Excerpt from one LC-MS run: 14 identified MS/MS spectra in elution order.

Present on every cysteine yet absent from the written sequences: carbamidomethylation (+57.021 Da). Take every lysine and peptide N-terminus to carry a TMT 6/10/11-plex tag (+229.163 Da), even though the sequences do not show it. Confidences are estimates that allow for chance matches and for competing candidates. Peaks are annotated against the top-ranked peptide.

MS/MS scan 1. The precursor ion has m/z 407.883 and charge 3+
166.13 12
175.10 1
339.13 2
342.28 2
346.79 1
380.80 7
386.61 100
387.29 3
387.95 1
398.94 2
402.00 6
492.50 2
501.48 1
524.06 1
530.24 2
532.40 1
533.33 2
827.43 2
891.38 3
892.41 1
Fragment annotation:
166.13: y2(2+)
339.13: b3(2+)
891.38: b5
402.00: precursor-H2O(3+)
892.41: b5 isotope
Proposed sequence: YHM[Oxidation]VDRR (confidence 90%)
Elemental formula: C49[13C]4H85N16[15N]O14S
Monoisotopic mass: 1220.6287 Da

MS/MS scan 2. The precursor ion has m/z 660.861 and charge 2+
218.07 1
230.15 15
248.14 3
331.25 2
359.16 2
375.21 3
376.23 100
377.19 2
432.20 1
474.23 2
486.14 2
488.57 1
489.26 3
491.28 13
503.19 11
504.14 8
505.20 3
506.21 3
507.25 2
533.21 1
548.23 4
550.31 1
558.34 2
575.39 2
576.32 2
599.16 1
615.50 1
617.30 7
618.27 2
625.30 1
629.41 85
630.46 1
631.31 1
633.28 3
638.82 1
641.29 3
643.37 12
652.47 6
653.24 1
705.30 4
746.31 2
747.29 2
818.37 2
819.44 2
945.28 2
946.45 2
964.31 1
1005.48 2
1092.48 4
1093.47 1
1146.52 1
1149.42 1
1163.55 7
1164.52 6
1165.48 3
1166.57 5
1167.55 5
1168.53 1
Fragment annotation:
376.23: y1
575.39: y3
818.37: y5
503.19: b3
617.30: b4
945.28: b7
359.16: y1-NH3
377.19: y1 isotope
618.27: b4 isotope
Proposed sequence: SGENEAQK (confidence 99%)
Elemental formula: C49[13C]8H95N13[15N]2O20
Monoisotopic mass: 1319.7087 Da

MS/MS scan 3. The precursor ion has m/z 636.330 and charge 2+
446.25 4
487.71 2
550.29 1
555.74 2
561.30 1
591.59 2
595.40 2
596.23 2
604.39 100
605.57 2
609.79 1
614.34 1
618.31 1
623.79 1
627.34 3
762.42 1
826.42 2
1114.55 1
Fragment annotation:
627.34: precursor-H2O(2+)
Proposed sequence: TDM[Oxidation]ESSK (confidence 90%)
Elemental formula: C46[13C]8H92N10[15N]2O20S
Monoisotopic mass: 1270.6481 Da

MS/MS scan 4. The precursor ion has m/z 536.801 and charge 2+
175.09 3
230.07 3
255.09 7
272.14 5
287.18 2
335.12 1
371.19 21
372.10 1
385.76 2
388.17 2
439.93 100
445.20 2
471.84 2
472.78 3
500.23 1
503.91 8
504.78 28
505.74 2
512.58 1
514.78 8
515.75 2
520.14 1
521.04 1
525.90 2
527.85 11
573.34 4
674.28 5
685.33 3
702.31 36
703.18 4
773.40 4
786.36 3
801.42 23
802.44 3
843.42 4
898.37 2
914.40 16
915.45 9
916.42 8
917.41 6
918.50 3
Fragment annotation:
175.09: y1
272.14: y2
371.19: y3
786.36: y7
287.18: b1
388.17: b2
445.20: b3
573.34: b4
702.31: b5
801.42: b6
898.37: b7
255.09: y2-NH3
674.28: a5
773.40: a6
527.85: precursor-H2O(2+)
372.10: y3 isotope
703.18: b5 isotope
802.44: b6 isotope
Proposed sequence: GTGQEVPR (confidence 99%)
Elemental formula: C42[13C]4H78N13[15N]O15
Monoisotopic mass: 1071.5876 Da

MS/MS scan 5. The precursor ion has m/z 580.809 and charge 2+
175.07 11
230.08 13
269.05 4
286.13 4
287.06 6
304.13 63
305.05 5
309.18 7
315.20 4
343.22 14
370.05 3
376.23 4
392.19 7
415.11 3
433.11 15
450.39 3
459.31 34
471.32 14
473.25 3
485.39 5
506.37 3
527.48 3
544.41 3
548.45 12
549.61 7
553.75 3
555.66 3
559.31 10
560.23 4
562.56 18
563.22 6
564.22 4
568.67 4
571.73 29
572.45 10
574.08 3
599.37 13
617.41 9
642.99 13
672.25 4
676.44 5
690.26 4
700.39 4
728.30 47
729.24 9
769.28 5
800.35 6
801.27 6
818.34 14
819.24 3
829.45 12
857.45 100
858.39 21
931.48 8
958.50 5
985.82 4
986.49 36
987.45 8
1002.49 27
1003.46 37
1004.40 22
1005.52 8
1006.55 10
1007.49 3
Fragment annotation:
175.07: y1
304.13: y2
433.11: y3
690.26: y5
818.34: y6
343.22: b1
471.32: b2
599.37: b3
728.30: b4
857.45: b5
986.49: b6
286.13: y2-H2O
287.06: y2-NH3
415.11: y3-H2O
672.25: y5-H2O
800.35: y6-H2O
801.27: y6-NH3
315.20: a1
700.39: a4
829.45: a5
958.50: a6
571.73: precursor-H2O(2+)
729.24: b4 isotope
819.24: y6 isotope
858.39: b5 isotope
987.45: b6 isotope
Proposed sequence: LQQEEER (confidence 99%)
Elemental formula: C45[13C]4H82N13[15N]O18
Monoisotopic mass: 1159.6036 Da

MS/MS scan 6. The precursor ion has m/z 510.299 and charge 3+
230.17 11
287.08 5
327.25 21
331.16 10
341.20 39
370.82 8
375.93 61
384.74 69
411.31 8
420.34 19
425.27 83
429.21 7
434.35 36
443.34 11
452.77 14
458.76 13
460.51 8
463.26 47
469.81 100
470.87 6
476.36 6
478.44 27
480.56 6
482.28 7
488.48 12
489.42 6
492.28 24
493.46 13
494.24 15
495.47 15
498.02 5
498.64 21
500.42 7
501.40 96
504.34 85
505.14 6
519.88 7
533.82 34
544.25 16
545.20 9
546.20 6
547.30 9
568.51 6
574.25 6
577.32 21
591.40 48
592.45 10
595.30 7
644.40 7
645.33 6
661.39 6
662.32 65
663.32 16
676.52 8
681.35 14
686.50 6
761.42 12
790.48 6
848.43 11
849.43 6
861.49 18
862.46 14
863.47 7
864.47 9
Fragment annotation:
463.26: y2
591.40: y3
662.32: y4
761.42: y5
848.43: y6
544.25: b3
681.35: b4
341.20: b4(2+)
384.74: b5(2+)
434.35: b6(2+)
469.81: b7(2+)
533.82: b8(2+)
577.32: b9(2+)
574.25: y3-NH3
644.40: y4-H2O
504.34: precursor-H2O(3+)
592.45: y3 isotope
Proposed sequence: SQVHSVAQSK (confidence 99%)
Elemental formula: C60[13C]8H115N17[15N]2O20
Monoisotopic mass: 1527.8775 Da

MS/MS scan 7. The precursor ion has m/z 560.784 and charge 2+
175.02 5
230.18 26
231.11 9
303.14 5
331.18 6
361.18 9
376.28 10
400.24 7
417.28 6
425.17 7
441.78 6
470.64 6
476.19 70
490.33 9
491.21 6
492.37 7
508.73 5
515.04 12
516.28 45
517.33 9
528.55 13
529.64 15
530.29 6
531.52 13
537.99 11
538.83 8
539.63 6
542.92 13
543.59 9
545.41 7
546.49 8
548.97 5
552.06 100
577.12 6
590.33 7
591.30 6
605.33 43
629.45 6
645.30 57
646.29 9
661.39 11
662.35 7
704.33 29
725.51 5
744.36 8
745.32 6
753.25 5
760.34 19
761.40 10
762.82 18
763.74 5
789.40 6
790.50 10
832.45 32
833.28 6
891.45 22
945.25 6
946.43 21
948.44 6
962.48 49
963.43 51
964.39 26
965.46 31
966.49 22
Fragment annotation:
175.02: y1
417.28: y3
516.28: y4
645.30: y5
760.34: y6
361.18: b1
476.19: b2
605.33: b3
704.33: b4
832.45: b5
946.43: b6
400.24: y3-NH3
552.06: precursor-H2O(2+)
517.33: y4 isotope
646.29: y5 isotope
761.40: y6 isotope
833.28: b5 isotope
Proposed sequence: MDEVQNR (confidence 99%)
Elemental formula: C42[13C]4H78N13[15N]O16S
Monoisotopic mass: 1119.5545 Da

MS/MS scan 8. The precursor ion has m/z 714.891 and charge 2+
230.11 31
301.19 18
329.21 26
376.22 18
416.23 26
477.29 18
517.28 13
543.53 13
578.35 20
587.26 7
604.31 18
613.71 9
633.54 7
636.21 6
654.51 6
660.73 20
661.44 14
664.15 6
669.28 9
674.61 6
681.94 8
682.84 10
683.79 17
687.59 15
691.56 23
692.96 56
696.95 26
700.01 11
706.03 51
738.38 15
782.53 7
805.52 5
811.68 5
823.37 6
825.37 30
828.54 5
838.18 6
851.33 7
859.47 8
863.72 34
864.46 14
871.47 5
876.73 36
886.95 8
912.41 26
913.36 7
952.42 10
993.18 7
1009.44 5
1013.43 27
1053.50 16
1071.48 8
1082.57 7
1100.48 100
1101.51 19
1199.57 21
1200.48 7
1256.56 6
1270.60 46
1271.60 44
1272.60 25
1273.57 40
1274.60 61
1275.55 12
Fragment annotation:
376.22: y1
477.29: y2
578.35: y3
738.38: y4
825.37: y5
912.41: y6
1013.43: y7
1100.48: y8
329.21: b1
416.23: b2
517.28: b3
604.31: b4
851.33: b6
952.42: b7
1053.50: b8
1082.57: y8-H2O
587.26: b4-NH3
301.19: a1
823.37: a6
706.03: precursor-H2O(2+)
913.36: y6 isotope
1101.51: y8 isotope
Proposed sequence: VSTSSCTTK (confidence 99%)
Elemental formula: C53[13C]8H107N13[15N]2O21S
Monoisotopic mass: 1427.7696 Da

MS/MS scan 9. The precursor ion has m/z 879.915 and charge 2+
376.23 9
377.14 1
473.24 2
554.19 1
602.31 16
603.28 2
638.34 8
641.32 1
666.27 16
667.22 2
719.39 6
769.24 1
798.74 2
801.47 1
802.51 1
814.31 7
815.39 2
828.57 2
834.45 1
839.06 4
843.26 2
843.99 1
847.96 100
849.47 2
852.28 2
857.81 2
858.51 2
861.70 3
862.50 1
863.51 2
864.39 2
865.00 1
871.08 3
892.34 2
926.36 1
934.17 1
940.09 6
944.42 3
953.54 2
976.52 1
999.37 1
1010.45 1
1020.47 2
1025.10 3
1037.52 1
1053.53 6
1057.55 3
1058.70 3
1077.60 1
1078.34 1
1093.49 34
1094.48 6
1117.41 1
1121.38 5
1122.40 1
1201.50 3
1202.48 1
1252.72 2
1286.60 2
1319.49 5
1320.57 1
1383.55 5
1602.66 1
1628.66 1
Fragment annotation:
376.23: y1
638.34: y3
1093.49: y7
666.27: b4
1121.38: b8
1383.55: b10
863.51: y5-H2O
871.08: precursor-H2O(2+)
377.14: y1 isotope
667.22: b4 isotope
1094.48: y7 isotope
1122.40: b8 isotope
Proposed sequence: SM[Oxidation]SDPDQDFDK (confidence 90%)
Elemental formula: C68[13C]8H117N15[15N]2O28S
Monoisotopic mass: 1757.8184 Da

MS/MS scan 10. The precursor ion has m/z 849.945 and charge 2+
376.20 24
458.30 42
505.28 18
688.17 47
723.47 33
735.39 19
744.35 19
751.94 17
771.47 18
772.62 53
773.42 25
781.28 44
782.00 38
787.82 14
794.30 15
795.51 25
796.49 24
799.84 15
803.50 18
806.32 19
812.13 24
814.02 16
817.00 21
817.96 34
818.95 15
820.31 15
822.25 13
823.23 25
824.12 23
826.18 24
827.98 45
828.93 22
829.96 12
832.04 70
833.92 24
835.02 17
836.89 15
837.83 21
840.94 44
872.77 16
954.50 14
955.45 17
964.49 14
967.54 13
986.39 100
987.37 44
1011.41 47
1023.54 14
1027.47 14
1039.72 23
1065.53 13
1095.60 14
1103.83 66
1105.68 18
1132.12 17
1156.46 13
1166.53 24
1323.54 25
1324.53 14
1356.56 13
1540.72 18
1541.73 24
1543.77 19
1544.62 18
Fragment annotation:
376.20: y1
505.28: y2
735.39: y4
1011.41: y6
1356.56: y9
688.17: b4
964.49: b6
1065.53: b7
1323.54: b9
840.94: precursor-H2O(2+)
1324.53: b9 isotope
Proposed sequence: LETDFETEEK (confidence 90%)
Elemental formula: C69[13C]8H121N13[15N]2O27
Monoisotopic mass: 1697.8765 Da

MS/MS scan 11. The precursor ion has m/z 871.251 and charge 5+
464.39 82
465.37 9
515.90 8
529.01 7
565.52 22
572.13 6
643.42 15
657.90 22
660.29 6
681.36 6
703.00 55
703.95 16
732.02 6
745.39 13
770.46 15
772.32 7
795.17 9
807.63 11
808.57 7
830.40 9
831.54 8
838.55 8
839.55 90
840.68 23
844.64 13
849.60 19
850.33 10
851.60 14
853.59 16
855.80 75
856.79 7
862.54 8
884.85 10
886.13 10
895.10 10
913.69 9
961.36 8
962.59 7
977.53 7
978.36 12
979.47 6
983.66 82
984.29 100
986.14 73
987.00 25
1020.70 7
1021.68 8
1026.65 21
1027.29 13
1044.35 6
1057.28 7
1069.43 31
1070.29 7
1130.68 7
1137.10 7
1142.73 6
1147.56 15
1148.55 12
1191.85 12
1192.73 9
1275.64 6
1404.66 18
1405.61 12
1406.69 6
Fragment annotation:
830.40: y3
464.39: y4(2+)
529.01: y5(2+)
986.14: y13(2+)
1021.68: y14(2+)
1057.28: y15(2+)
855.80: y19(3+)
913.69: y21(3+)
983.66: y23(3+)
1026.65: y24(3+)
1069.43: y25(3+)
745.39: b5
961.36: b7
1147.56: b9
1275.64: b10
1404.66: b11
703.00: b11(2+)
851.60: b14(2+)
895.10: b15(2+)
1191.85: b21(2+)
1148.55: b9 isotope
1405.61: b11 isotope
Proposed sequence: EVSTVSESVQEPLSSPPQEAAPEEEQSQSEPPKK (confidence 90%)
Elemental formula: C178[13C]12H306N43[15N]3O69
Monoisotopic mass: 4351.2163 Da

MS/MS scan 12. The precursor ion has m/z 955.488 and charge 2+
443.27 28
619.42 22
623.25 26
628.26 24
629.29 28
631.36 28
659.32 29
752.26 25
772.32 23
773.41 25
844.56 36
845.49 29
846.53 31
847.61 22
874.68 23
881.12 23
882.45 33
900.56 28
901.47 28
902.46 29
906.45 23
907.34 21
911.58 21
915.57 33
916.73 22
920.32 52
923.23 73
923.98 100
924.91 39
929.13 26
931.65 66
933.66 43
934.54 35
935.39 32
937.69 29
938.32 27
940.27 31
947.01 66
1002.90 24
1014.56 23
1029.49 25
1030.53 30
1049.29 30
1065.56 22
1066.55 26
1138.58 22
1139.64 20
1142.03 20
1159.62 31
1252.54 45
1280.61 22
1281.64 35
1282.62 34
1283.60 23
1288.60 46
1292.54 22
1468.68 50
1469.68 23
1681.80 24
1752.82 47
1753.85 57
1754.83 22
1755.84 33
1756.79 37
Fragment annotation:
623.25: y5
752.26: y6
1138.58: y9
443.27: b3
659.32: b5
772.32: b6
900.56: b7
1029.49: b8
882.45: b7-H2O
631.36: a5
Proposed sequence: GGVSELQEEESFTLR (confidence 90%)
Elemental formula: C79[13C]4H133N20[15N]O30
Monoisotopic mass: 1908.9632 Da

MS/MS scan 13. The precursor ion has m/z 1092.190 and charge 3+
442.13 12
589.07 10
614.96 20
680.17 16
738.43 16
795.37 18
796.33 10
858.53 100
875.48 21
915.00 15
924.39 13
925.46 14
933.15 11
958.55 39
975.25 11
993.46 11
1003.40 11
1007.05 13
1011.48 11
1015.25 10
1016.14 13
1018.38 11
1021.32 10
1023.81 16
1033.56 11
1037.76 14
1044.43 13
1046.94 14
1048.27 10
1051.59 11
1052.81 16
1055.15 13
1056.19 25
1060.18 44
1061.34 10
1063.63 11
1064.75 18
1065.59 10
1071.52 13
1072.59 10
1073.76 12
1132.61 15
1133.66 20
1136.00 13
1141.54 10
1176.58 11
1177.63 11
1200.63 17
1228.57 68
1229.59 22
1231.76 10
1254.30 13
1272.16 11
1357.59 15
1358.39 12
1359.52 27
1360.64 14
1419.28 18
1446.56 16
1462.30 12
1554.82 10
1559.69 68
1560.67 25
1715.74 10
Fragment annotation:
875.48: y6
1228.57: y9
614.96: y9(2+)
1715.74: y13
858.53: y13(2+)
915.00: y14(2+)
1446.56: b11
1559.69: b12
1200.63: b19(2+)
442.13: b2-NH3
958.55: y15(2+) or b15(2+)
1003.40: b7 or y7
1359.52: b10 or y10
1229.59: y9 isotope
1560.67: b12 isotope
Proposed sequence: NDTADQEENLSLPQMMPQQPADESK (confidence 90%)
Elemental formula: C130[13C]8H222N34[15N]2O51S2
Monoisotopic mass: 3273.5535 Da

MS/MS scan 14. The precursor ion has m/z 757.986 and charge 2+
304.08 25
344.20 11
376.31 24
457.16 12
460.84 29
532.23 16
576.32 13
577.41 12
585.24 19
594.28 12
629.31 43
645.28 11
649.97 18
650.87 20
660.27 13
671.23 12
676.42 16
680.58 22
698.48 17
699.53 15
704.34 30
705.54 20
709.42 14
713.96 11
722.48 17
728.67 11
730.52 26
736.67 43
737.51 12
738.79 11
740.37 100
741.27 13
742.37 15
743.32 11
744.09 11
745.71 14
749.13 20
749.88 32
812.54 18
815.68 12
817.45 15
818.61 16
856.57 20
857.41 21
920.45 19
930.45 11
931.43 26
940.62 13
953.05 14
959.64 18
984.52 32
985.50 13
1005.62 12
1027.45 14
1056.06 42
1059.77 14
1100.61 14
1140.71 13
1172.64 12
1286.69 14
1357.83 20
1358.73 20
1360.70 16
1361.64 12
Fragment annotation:
376.31: y1
576.32: y3
704.34: y4
817.45: y5
930.45: y6
344.20: b1
457.16: b2
585.24: b3
698.48: b4
749.13: precursor-H2O(2+)
749.88: precursor-NH3(2+)
Proposed sequence: NLQLIQSIK (confidence 90%)
Elemental formula: C63[13C]8H125N15[15N]2O18
Monoisotopic mass: 1513.9598 Da

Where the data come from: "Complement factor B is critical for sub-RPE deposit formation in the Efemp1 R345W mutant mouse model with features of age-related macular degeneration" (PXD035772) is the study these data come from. Source species: Mus musculus. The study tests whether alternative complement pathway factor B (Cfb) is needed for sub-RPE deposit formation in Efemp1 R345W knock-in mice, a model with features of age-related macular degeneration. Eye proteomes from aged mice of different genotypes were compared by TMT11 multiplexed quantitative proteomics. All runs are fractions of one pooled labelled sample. Proteolysis: trypsin. Fragmentation by CID; spectra measured on Orbitrap Fusion Lumos. Fragment m/z values are accurate only to about 0.5.